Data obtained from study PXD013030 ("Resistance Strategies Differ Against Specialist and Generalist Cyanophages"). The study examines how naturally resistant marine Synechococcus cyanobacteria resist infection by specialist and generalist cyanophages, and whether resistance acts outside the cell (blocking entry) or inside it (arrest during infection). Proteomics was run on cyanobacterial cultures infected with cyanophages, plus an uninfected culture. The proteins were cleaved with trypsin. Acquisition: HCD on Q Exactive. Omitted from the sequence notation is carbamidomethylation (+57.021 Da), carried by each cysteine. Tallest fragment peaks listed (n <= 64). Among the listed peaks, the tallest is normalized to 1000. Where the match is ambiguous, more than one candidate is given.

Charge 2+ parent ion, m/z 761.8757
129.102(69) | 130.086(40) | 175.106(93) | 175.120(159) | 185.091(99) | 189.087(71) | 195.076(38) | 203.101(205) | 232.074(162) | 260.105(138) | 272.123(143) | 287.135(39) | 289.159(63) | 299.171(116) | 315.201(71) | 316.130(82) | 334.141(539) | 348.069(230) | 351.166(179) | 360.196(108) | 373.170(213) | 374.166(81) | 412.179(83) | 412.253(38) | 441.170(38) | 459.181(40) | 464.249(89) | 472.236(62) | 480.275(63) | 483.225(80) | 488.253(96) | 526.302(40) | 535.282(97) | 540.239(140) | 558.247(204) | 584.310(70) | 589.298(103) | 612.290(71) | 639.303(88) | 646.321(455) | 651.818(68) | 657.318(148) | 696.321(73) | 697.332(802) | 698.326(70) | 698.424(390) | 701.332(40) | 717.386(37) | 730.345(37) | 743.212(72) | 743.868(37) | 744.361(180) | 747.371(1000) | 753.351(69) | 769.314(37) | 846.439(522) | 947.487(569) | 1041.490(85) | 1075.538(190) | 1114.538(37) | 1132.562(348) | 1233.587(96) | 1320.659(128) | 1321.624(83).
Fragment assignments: 175.120 [y1]; 289.159 [y2]; 360.196 [y3]; 488.253 [y4]; 589.298 [y5]; 646.321 [y6]; 747.371 [y7]; 846.439 [y8]; 947.487 [y9]; 1075.538 [y10]; 1132.562 [y11]; 1320.659 [y13]; 203.101 [b2]; 730.345 [y7-NH3]; 1114.538 [y11-H2O]; 651.818 [y13-H2O^2]; 185.091 [b2-H2O]; 272.123 [b3-H2O]; 373.170 [b4-H2O]; 558.247 [b6-H2O]; 175.106 [a2]; 753.351 [p-NH3^2]; 189.087 [internal TS]; 287.135 [internal TGQ]; 374.166 [internal STGQ]
Candidate peptides:
1. TTSTGQTVTGTQANR: very strong, 99%
Calculated monoisotopic mass: 1521.7383 Da; Precursor error: -1.0 ppm; Intensity explained: 51%; Neutral mass: 1521.737 Da; Residues whose order the peaks leave open: S3-T4